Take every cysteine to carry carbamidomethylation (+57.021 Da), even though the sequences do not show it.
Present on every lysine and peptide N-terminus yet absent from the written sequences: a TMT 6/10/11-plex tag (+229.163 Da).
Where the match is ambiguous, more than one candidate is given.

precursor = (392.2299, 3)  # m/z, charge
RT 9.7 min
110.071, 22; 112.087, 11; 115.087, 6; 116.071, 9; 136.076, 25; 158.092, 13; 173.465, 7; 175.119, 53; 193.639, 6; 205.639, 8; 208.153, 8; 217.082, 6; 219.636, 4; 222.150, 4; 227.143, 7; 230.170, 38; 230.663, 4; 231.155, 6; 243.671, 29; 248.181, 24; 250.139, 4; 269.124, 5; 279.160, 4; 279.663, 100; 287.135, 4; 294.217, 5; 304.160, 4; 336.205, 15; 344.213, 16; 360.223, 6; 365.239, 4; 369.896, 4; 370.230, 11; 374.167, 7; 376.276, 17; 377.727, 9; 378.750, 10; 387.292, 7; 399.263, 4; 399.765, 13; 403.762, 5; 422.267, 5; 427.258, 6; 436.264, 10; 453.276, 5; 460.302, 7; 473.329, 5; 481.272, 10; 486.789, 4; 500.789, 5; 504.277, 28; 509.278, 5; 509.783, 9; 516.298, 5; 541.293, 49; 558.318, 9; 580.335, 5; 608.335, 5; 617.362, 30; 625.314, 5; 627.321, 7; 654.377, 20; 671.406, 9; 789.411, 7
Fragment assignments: 112.09 Imm-R-NH3; 158.09 y1-NH3; 175.12 y1; 193.64 b1++; 217.08 SE internal; 222.15 b2++; 230.17 intact tag; 279.66 b3++; 287.14 y2-NH3; 304.16 y2; 336.21 b4++; 374.17 y3-NH3; 427.26 b6-H2O++; 436.26 b6++; 500.79 b7++; 504.28 y4; 541.29 b3-NH3; 558.32 b3; 617.36 y5; 654.38 b4-NH3; 671.41 b4; 789.41 y7
Candidate: RGDLISER
Probability correct: 0.99
Theoretical neutral mass: 1173.6669 Da
Explained intensity: 54%
Cleavages seen: 6 of 7
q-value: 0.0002
Species: Chaetomium thermophilum
Order not shown by the fragments: I5-S6

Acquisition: The sample was taken from Thermochaetoides thermophila. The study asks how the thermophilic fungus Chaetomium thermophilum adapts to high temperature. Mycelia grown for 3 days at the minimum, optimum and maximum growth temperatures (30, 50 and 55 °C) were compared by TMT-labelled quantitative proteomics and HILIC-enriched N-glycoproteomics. Experimental condition: strain: CGMCC 3.17990; material: mycelium; medium: CCM medium; time: 3 days growth; temperature: 30, 50 and 55 °C mixed in one TMT set; fraction: 15. The protease here was trypsin. Instrument used: Q Exactive Plus. Fragmentation used: HCD.